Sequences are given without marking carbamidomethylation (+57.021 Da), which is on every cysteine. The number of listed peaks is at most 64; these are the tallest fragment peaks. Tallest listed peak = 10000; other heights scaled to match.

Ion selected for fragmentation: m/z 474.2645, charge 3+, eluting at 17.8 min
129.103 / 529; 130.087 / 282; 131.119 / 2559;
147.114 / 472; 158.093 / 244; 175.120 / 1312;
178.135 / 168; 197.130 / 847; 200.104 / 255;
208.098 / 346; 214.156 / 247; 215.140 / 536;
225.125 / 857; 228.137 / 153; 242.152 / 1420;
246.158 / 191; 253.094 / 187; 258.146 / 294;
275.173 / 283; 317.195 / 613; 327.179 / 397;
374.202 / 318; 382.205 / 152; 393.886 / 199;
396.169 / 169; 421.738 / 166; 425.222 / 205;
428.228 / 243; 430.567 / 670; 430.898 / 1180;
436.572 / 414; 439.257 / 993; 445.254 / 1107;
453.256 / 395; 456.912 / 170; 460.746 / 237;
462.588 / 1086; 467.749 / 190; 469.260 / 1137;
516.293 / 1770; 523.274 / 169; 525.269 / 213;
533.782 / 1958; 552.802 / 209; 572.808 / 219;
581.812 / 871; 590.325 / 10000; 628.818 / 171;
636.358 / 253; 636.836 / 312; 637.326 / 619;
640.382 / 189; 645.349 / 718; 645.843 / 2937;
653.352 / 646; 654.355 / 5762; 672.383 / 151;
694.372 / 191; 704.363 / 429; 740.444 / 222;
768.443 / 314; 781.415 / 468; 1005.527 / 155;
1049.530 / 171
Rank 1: LQLERQHAQAAR
Assignment confidence: 0.99
Modifications: none
Share of listed intensity explained: 71%
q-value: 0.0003
Measured neutral mass: 1419.772 Da
Termini: one end was not made by the enzyme
Residues the ladder does not order: none
Identified fragments: {"158.093": "y(1)-NH3", "175.120": "y(1)", "200.104": "int. AQ", "214.156": "a(2)", "225.125": "b(2)-NH3", "242.152": "b(2)", "246.158": "y(2)", "317.195": "y(3)", "327.179": "y(6)++", "393.886": "y(10)+++", "428.228": "y(4)-NH3", "436.572": "y(11)+++", "445.254": "y(4)", "453.256": "b(7)++", "460.746": "y(8)-NH3++", "469.260": "y(8)++", "516.293": "y(5)", "525.269": "y(9)-NH3++", "533.782": "y(9)++", "552.802": "b(9)++", "581.812": "y(10)-NH3++", "590.325": "y(10)++", "640.382": "b(5)", "645.349": "y(11)-H2O++", "645.843": "y(11)-NH3++", "653.352": "y(6)", "654.355": "y(11)++", "740.444": "a(6)", "768.443": "b(6)", "781.415": "y(7)", "1049.530": "y(9)-NH3"}

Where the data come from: Digestion enzyme: trypsin. Precursors were fragmented using HCD; instrument: Orbitrap Exploris 480.